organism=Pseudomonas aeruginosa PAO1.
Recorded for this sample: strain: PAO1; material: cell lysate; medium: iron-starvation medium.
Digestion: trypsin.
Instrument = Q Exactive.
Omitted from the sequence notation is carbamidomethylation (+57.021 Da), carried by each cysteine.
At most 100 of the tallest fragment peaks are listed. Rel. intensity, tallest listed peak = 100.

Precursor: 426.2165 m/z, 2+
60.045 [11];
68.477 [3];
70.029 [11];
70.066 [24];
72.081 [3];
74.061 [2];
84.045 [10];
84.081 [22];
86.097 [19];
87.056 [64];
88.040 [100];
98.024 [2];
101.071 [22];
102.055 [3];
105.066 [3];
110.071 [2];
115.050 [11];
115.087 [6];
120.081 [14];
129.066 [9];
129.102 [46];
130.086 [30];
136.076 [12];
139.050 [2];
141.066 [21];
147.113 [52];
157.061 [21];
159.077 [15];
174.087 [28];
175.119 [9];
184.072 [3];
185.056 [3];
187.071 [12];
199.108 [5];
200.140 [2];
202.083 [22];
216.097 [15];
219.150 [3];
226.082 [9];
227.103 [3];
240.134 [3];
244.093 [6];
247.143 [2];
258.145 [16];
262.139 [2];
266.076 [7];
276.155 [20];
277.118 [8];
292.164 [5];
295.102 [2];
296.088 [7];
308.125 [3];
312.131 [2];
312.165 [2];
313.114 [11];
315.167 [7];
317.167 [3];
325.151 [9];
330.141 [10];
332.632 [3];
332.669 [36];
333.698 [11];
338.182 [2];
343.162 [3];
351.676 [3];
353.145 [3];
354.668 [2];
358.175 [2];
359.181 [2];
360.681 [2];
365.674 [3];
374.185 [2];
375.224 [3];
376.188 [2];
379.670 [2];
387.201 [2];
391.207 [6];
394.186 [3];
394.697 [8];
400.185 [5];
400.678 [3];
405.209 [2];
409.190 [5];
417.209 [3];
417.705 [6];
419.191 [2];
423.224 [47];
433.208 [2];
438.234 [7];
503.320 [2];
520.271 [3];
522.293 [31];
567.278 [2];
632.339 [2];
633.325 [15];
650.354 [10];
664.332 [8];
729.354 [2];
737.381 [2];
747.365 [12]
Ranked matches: {"NSQVFEK": "almost certain"}
Elemental formula: C37H58N10O13
Error: -0.0 ppm
Intensity explained: 50%
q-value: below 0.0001
Protein: Amino-acid acetyltransferase (argA, P22567)
Measured neutral mass: 850.418 Da
Fragment ions: a1 87.056, y1 147.113, y3 423.224, y1-H2O 129.102, y4 522.293, y1-NH3 130.086, a2 174.087, immonium Q 101.071, immonium K-NH3 84.081, b2 202.083, y2 276.155, y2-H2O 258.145, y5-NH3 633.325, immonium F 120.081, immonium S 60.045, b3-NH3 313.114, immonium E-H2O 84.045, y5 650.354, b3 330.141, internal SQV 315.167, p-NH3++ 417.705, b2-NH3 185.056, p-H2O++ 417.209, immonium E 102.055, immonium V 72.081, b2-H2O 184.072, y5-NH3++ 317.167, b3-H2O 312.131, y5-H2O 632.339, y6 737.381, internal VFE 376.188, internal VFE-H2O 358.175, y6-NH3++ 360.681